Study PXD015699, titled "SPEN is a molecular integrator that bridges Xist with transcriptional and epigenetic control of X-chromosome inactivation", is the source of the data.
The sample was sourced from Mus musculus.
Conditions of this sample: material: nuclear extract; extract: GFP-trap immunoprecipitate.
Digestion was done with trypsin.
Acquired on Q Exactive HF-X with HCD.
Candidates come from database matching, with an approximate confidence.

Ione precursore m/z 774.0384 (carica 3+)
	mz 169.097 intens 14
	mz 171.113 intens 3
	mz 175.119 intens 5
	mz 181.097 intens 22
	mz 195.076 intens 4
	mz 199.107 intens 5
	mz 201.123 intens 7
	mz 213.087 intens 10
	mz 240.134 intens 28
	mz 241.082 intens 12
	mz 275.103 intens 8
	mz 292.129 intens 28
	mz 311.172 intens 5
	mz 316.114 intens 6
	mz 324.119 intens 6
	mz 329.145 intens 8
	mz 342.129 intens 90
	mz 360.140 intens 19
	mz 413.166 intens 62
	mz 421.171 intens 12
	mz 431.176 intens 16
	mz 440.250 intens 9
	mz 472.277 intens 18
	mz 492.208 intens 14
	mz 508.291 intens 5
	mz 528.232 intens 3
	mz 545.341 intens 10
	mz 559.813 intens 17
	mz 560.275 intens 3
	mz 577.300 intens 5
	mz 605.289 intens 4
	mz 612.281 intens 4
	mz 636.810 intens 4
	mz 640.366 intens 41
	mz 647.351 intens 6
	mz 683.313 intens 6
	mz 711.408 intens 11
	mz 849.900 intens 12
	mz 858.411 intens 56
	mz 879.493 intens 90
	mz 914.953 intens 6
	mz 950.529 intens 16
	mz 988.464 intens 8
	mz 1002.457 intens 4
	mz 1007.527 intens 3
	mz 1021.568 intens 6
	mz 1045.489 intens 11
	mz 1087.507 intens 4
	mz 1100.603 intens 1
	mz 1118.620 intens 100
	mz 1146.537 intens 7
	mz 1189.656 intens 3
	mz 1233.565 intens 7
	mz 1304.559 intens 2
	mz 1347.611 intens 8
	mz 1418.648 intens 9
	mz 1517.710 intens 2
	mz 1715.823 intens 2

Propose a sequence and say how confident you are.
YQEALPTVANSTGPHAASCFGAK
Match probability: 0.99

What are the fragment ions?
[(858.411, "y18(2+)"), (292.129, "b2"), (492.208, "b4"), (421.171, "b3"), (849.900, "y18-NH3(2+)"), (1045.489, "y11"), (1418.648, "y15"), (988.464, "y10"), (1347.611, "y14"), (275.103, "b2-NH3"), (329.145, "internal QEA"), (201.123, "y2-NH3"), (1233.565, "y13"), (1146.537, "y12"), (914.953, "y19(2+)"), (683.313, "y7"), (577.300, "a5"), (605.289, "b5"), (1087.507, "b22(2+)"), (612.281, "y6"), (1517.710, "y16"), (1715.823, "y18")]